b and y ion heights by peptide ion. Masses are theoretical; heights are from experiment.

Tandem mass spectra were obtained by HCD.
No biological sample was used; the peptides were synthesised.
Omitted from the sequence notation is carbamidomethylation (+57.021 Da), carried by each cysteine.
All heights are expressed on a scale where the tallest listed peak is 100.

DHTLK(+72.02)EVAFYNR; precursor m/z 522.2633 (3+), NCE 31
175.119 41 y(1)
226.616 4 y(3)^2+
253.093 19 b(2)
289.162 10 y(2)
300.150 11 y(4)^2+
334.174 23 b(5)^2+
354.141 21 b(3)
385.203 4 y(6)^2+
398.695 20 b(6)^2+
452.225 59 y(3)
467.225 15 b(4)
483.748 1 b(8)^2+
549.783 1 y(8)^2+
599.294 100 y(4)
656.848 1 y(10)^2+
667.341 37 b(5)
670.331 94 y(5)
769.399 17 y(6)
796.384 68 b(6)
895.452 13 b(7)
898.442 7 y(7)
966.489 4 b(8)

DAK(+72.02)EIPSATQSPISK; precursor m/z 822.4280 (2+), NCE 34
147.113 4 y(1)
187.071 7 b(2)
234.145 7 y(2)
347.229 1 y(3)
387.187 67 b(3)
444.282 22 y(4)
508.275 4 y(10)^2+
516.230 33 b(4)
531.314 11 y(5)
629.314 3 b(5)
659.372 2 y(6)
760.420 5 y(7)
831.457 3 y(8)
918.489 4 y(9)
1015.542 100 y(10)
1128.626 11 y(11)
1200.574 2 b(11)
1257.668 9 y(12)

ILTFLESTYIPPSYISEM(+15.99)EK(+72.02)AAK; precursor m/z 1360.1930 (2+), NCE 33
475.292 19 b(4)
489.303 10 y(4)
588.376 8 b(5)
717.418 13 b(6)
981.456 15 y(8)
1257.603 14 y(10)
1538.741 100 y(13)

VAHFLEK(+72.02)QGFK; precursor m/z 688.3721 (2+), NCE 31
147.113 28 y(1)
171.113 8 b(2)
294.181 14 y(2)
308.172 99 b(3)
340.192 2 y(5)^2+
349.187 1 b(6)^2+
351.203 16 y(3)
449.245 6 b(7)^2+
455.240 25 b(4)
461.256 6 y(7)^2+
479.261 16 y(4)
513.274 2 b(8)^2+
568.324 6 b(5)
603.319 97 y(9)^2+
638.838 26 y(10)^2+
679.377 27 y(5)
697.367 8 b(6)
808.420 30 y(6)
897.483 9 b(7)
921.504 71 y(7)
1025.542 5 b(8)
1068.572 100 y(8)
1082.563 8 b(9)
1205.631 11 y(9)
1229.631 3 b(10)
1276.668 2 y(10)